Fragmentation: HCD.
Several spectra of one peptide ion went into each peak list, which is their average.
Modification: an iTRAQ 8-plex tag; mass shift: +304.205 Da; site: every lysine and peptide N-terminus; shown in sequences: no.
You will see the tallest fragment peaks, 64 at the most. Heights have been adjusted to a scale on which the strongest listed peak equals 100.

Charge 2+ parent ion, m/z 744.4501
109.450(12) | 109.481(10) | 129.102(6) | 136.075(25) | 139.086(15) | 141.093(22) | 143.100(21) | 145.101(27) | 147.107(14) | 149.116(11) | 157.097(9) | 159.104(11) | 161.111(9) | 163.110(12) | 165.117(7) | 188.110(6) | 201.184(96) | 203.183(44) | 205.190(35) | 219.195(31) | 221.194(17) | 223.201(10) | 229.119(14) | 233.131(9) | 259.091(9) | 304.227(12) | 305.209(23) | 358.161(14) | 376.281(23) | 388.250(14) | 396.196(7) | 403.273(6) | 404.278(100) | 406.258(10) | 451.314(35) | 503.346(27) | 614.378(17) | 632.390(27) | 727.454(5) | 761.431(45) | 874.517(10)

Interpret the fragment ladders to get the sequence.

Given a precursor m/z of 744.4501 and a charge of 2+, the neutral mass equals 1486.886 Da.

y ladder (C-terminus first), start = water + proton (19.018):
y1 451.314: +432.296 = K(+304.21)
y2 614.378: +163.064 = Y
y3 727.454: +113.076 = L/I
From the end of the y ladder to the whole peptide (MH+): 760.44 = an unassigned stretch

b series from the N-terminal end, starting value H+ (1.007):
b1 404.278: +403.271 = V with the terminal +304.21
b2 503.346: +99.068 = V
b3 632.390: +129.044 = E
b4 761.431: +129.041 = E
b5 874.517: +113.086 = L/I
Whole peptide (MH+, less water) minus the last b ion: 595.37 = a gap (could be K(+304.21) + Y, in either order)

The assignment is VVEEIYK, and calculation gives its mass as 1486.886 Da. The steps do not tell L from I, so the letters chosen there are not shown by the ladders.

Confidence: secure, 99%
Fragment matches: imm. Y 136.075, whole tag 305.209, int(VEE) 358.161, a1 376.281, b1 404.278, y1 451.314, b2 503.346, y2 614.378, b3 632.390, y3 727.454, b4 761.431, b5 874.517